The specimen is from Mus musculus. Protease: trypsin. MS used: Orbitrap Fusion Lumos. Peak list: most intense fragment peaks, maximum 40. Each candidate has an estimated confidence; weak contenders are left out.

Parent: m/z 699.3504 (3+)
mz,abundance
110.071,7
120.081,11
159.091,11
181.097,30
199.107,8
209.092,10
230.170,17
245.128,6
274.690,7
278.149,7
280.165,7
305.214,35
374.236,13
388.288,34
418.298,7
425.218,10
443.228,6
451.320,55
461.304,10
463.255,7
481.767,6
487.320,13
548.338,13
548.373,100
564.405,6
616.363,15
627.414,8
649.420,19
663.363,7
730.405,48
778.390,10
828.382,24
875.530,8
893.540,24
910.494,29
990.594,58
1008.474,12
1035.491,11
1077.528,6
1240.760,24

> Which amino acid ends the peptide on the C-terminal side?
Lysine, i.e. K.

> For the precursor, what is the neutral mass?
2095.029 Da = 3 × (m/z − 1.00728).

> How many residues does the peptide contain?
A total of 12 residues.

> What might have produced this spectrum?
  (+304.21)-S(+79.97)LENPT(+79.97)PPFTPK(+304.21) (confidence 0.99)

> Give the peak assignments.
| m/z | ion |
|---|---|
| 120.081 | immonium F |
| 181.097 | internal TP-H2O |
| 199.107 | internal TP |
| 245.128 | internal PF |
| 274.690 | y2^2+ |
| 305.214 | whole tag |
| 443.228 | internal PPFT |
| 451.320 | y1 |
| 487.320 | b2-H3PO4 |
| 548.373 | y2 |
| 616.363 | b3-H3PO4 |
| 649.420 | y3 |
| 730.405 | b4-H3PO4 |
| 828.382 | b4 |
| 875.530 | y5-H2O |
| 893.540 | y5 |
| 990.594 | y6 |
| 1008.474 | b6-H3PO4 |